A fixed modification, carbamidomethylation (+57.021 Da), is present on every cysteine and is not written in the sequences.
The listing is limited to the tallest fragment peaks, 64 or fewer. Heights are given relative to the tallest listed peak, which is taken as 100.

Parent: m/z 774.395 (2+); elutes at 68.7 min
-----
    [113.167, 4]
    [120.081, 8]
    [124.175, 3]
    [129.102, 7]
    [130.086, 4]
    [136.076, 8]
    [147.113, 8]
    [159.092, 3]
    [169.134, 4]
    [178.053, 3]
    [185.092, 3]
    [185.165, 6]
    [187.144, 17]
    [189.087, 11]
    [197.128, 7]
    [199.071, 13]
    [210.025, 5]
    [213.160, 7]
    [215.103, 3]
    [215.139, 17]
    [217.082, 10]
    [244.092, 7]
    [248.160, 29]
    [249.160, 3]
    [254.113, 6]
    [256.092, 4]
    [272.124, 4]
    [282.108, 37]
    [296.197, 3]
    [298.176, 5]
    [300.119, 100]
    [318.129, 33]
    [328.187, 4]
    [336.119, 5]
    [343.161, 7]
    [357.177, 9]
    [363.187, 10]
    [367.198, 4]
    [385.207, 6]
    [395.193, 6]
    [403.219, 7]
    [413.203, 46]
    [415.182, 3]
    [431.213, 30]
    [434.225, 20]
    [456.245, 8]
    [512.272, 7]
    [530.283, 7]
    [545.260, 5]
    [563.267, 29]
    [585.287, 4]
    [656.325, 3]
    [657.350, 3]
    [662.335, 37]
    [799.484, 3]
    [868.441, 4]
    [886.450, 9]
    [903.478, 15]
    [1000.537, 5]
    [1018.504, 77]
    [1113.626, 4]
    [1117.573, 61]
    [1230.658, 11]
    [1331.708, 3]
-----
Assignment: DTTLVDQIVEADTK
Assignment confidence: 0.99
Modifications: none | Share of listed intensity explained: 83% | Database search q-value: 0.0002 | Protein: serine--tRNA ligase (PLOB_00046572, A0ABN8PTH4) | Position in protein: 59-72 | Species: Porites lobata | Precursor neutral mass: 1546.775 Da
Ions assigned: 147.113 y1 +K | 248.160 y2 +T | 363.187 y3 +D | 434.225 y4 +A | 563.267 y5 +E | 662.335 y6 +V | 903.478 y8 +QI | 1018.504 y9 +D | 1117.573 y10 +V | 1230.658 y11 +L | 1331.708 y12 +T | 217.082 b2 +DT | 318.129 b3 +T | 431.213 b4 +L | 530.283 b5 +V | 886.450 b8 +DQI | 129.102 y1-H2O | 130.086 y1-NH3 | 545.260 y5-H2O | 657.350 y12-H2O 2+ | 199.071 b2-H2O | 300.119 b3-H2O | 413.203 b4-H2O | 512.272 b5-H2O | 868.441 b8-H2O | 189.087 a2 | 403.219 a4 | 185.165 internal LV-CO | 187.144 internal TL-CO | 197.128 internal TL-H2O | 213.160 internal LV | 215.103 internal VD | 215.139 internal TL | 244.092 internal DQ | 328.187 internal LVD | 343.161 internal VDQ | 357.177 internal DQI | 415.182 internal VEAD | 456.245 internal LVDQ

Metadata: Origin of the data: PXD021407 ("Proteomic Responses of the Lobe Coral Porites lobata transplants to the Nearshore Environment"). Sample species: Porites lobata. The sample: material: coral fragment; extract: host S9 post-mitochondrial protein fraction, tryptic digest. enzyme=trypsin. Spectra were acquired by HCD fragmentation; the instrument was Q Exactive.